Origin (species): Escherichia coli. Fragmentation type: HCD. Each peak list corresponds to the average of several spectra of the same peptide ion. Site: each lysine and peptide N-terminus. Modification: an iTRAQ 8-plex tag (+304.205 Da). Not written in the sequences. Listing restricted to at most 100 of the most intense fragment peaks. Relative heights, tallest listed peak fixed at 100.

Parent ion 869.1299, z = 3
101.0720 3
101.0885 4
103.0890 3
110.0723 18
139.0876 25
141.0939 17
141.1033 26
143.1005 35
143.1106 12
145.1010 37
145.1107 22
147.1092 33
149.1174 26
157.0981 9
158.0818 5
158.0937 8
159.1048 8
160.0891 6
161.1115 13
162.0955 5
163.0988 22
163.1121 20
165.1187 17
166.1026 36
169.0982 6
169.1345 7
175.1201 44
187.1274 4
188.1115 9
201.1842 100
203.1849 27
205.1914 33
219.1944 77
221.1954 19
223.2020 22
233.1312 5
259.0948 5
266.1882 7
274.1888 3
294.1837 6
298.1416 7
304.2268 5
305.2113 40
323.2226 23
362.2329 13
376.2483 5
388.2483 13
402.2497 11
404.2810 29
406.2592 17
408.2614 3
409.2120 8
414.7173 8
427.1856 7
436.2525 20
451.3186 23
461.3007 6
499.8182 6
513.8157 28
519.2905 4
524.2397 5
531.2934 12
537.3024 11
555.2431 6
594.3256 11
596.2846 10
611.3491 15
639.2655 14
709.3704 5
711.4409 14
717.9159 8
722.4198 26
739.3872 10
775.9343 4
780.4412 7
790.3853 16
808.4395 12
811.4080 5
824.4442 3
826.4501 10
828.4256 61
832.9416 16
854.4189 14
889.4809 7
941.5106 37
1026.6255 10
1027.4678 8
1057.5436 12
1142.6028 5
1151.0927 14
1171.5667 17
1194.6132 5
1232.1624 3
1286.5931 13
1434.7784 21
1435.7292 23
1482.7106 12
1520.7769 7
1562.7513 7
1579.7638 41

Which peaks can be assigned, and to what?
175.1201 y1 +R; 274.1888 y2 +V; 402.2497 y3 +Q; 531.2934 y4 +E; 828.4256 y7 +PAE; 414.7173 y7^2; 941.5106 y8 +I; 1171.5667 y10 +DD; 1286.5931 y11 +D; 1482.7106 y13 +PV; 1579.7638 y14 +P; 790.3853 y14^2; 406.2592 b1 +T; 537.3024 b2 +M; 594.3256 b3 +G; 1026.6255 b4 +K; 513.8157 b4^2; 717.9159 b8^2; 832.9416 b10^2 +DD; 889.4809 b11^2 +I; 158.0937 y1-17; 811.4080 y7-17; 1562.7513 y14-17; 519.2905 b2-18; 824.4442 b10-17^2; 294.1837 internal PPV; 298.1416 internal PAE; 409.2120 internal PPVD; 427.1856 internal PVDD; 524.2397 internal PPVDD; 555.2431 internal PAEEQ; 639.2655 internal PPVDDD; 101.0720 Imm-Q; 305.2113 tag ion

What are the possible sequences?
TMGKPPVDDDIPAEEQVR, probability 99%

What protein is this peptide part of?
Phosphoglycolate phosphatase (gph, P32662), residues 75 to 92.

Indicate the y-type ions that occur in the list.
y1, y2, y3, y4, y7, y8, y10, y11, y13 and y14.

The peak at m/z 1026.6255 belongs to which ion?
Assignment for m/z 1026.6255: b4, i.e. the first 4 residues (TMGK), charge 1+.